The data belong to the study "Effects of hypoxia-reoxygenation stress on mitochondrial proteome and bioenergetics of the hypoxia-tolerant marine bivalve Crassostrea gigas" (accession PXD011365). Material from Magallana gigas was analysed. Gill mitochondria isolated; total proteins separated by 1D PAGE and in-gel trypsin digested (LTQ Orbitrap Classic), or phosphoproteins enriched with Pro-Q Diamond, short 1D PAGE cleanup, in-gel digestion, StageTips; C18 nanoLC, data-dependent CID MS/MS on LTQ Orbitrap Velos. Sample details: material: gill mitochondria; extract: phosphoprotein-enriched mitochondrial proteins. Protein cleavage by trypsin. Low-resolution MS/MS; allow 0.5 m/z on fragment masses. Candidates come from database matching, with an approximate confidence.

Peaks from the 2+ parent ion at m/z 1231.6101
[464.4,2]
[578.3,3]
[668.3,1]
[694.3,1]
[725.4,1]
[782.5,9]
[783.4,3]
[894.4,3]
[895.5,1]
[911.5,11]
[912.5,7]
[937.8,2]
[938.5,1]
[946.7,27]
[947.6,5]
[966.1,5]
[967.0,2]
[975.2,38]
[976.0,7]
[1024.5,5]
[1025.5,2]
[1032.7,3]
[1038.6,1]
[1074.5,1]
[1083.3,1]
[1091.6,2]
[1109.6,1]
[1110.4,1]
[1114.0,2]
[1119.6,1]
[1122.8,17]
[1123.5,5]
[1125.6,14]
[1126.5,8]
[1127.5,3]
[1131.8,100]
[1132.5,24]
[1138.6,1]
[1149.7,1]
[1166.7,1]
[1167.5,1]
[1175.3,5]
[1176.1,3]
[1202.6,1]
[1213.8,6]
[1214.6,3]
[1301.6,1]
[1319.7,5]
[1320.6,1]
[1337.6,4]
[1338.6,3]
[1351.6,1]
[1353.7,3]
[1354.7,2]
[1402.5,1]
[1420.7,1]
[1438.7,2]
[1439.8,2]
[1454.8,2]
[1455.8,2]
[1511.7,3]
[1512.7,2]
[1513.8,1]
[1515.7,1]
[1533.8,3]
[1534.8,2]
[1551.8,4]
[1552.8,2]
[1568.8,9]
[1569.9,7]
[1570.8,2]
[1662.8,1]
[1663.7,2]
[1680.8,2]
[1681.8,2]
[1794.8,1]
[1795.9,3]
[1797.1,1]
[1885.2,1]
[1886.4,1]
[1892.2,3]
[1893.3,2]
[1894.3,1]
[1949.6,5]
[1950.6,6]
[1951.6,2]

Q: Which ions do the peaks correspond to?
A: y5 at 578.3; y6 at 725.4; y7 at 782.5; y8 at 911.5; y9 at 1024.5; y10 at 1125.6; y12 at 1353.7; y13 at 1454.8; y14 at 1511.7; y15 at 1568.8; y18^2 at 946.7; y19^2 at 975.2; y20^2 at 1032.7; y22^2 at 1131.8; y23^2 at 1175.3; b14 at 1337.6; b15 at 1438.7; y19-18^2 at 966.1; y22-18^2 at 1122.8; b14-18 at 1319.7; b16-18 at 1533.8; y7 M+1 at 783.4; y8 M+1 at 912.5; y9 M+1 at 1025.5; y10 M+1 at 1126.5; b14-18 M+1 at 1320.6; b14 M+1 at 1338.6; y12 M+1 at 1354.7; b15 M+1 at 1439.8; y13 M+1 at 1455.8; y14 M+1 at 1512.7; b16-18 M+1 at 1534.8; y15 M+1 at 1569.9

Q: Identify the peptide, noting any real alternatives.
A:
- ISPTDGPPEGGTEVTIEGFNFGIK (almost certain)

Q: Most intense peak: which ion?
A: For m/z 1131.8, the assignment is y22^2: the last 22 residues (PTDGPPEGGTEVTIEGFNFGIK), charge 2+.

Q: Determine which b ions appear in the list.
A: b14 and b15.